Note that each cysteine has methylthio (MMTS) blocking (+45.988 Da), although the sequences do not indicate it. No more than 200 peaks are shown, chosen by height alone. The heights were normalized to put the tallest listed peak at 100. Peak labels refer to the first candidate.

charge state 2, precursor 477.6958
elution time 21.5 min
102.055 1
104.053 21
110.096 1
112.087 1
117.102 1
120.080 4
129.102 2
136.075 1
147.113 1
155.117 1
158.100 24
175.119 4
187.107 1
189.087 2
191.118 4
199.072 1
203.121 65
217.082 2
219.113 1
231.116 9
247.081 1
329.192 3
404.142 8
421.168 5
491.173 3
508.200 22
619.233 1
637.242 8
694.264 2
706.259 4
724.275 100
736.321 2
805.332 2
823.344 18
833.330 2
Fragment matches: 175.119 y1 +R, 421.168 y3 +PC, 508.200 y4 +S, 637.242 y5 +E, 724.275 y6 +S, 823.344 y7 +V, 231.116 b2 +MV, 404.142 y3-NH3, 491.173 y4-NH3, 619.233 y5-H2O, 706.259 y6-H2O, 805.332 y7-H2O, 203.121 a2, 187.107 int. VS, 189.087 int. SE-CO, 199.072 int. SE-H2O, 217.082 int. SE, 102.055 E immonium, 104.053 M immonium, 112.087 R-NH3 immonium
Proposed peptide: MVSESPCR
Probability: 99%
Precursor mass error: +0.2 ppm; Explained intensity: 85%; Bonds covered: 6 of 7; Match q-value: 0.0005; Protein match: Riboflavin-binding protein (EOD39_5494, A0A444UDU9); Location: 176-183; Precursor neutral mass: 953.377 Da; Cleavage: one end was not made by the enzyme

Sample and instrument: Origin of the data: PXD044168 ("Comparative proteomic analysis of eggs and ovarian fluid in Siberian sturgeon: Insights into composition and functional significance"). This sample is of Acipenser baerii origin. Digestion of the proteins employed trypsin. Mass spectrometer: Orbitrap Exploris 480.